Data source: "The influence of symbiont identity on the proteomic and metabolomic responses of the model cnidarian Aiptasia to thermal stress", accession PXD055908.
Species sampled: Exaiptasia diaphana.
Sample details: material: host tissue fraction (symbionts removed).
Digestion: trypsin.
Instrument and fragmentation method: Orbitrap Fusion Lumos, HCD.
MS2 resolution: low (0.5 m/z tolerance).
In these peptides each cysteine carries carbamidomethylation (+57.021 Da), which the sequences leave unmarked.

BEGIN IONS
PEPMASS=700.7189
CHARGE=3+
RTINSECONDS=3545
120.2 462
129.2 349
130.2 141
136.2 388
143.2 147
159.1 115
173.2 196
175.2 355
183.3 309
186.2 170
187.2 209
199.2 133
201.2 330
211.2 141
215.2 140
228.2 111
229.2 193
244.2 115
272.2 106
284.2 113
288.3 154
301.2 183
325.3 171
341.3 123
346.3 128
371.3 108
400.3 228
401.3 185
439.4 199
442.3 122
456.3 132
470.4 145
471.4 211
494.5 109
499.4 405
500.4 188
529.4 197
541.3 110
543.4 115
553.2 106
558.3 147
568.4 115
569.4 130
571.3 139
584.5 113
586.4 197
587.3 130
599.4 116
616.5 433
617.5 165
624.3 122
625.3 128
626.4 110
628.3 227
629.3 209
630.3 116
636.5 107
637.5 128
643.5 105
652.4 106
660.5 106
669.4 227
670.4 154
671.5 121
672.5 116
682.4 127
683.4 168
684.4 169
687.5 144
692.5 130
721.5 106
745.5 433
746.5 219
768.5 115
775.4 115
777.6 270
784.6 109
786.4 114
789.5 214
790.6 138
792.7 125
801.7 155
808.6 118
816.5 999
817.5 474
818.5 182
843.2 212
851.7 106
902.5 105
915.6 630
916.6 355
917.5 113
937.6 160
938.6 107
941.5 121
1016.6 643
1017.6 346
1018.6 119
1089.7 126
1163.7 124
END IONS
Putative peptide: GKDVVPLNNFTVAESQILR - very high, 99%
Monoisotopic mass: 2099.1375 Da
Stretches of unproven order: G1-K2, P6-N9
Interpreted peaks: 175.2 y1, 288.3 y2, 401.3 y3, 529.4 y4, 616.5 y5, 745.5 y6, 816.5 y7, 915.6 y8, 1016.6 y9, 1163.7 y10, 801.7 y14^2, 186.2 b2, 301.2 b3, 400.3 b4, 499.4 b5, 937.6 b9, 786.4 b15^2, 599.4 y5-NH3, 692.5 b7-NH3, 568.4 a6, 120.2 imm(F), 617.5 y5 M+1, 746.5 y6 M+1, 817.5 y7 M+1, 916.6 y8 M+1, 938.6 b9 M+1, 1017.6 y9 M+1